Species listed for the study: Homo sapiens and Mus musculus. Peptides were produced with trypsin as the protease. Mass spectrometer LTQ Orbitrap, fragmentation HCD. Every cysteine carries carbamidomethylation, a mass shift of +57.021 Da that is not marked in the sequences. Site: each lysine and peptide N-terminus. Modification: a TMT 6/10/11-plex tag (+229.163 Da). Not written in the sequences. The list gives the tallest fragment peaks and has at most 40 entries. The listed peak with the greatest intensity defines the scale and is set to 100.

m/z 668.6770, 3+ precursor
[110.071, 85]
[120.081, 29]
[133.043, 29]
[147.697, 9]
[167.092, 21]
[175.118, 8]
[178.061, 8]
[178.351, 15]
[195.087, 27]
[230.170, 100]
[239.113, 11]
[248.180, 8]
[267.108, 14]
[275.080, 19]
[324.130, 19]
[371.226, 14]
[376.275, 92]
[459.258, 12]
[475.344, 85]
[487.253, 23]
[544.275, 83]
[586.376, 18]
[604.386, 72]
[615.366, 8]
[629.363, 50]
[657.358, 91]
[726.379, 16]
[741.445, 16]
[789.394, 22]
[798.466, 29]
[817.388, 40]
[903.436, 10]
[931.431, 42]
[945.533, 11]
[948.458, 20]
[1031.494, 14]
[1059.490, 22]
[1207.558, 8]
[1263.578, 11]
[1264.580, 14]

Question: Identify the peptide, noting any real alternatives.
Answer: PCGLCNQFGHEVK (prob. 99%)

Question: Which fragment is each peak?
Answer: 230.17 -> tag ion, 376.28 -> y_1, 657.36 -> b_4, 110.07 -> H immonium, 475.34 -> y_2, 544.28 -> b_3, 604.39 -> y_3, 629.36 -> a_4, 931.43 -> b_6, 817.39 -> b_5, 120.08 -> F immonium, 798.47 -> y_5, 133.04 -> C(cam) immonium, 195.09 -> internal GH, 487.25 -> b_2, 1059.49 -> b_7, 789.39 -> a_5, 167.09 -> internal GH-CO, 275.08 -> internal CN, 324.13 -> internal GHE, 586.38 -> y_3-H2O, 741.45 -> y_4, 1031.49 -> a_7, 267.11 -> internal HE, 1264.58 -> b_9 isotope, 371.23 -> y_4 2+, 459.26 -> a_2, 1263.58 -> b_9, 945.53 -> y_6, 239.11 -> internal HE-CO, 903.44 -> a_6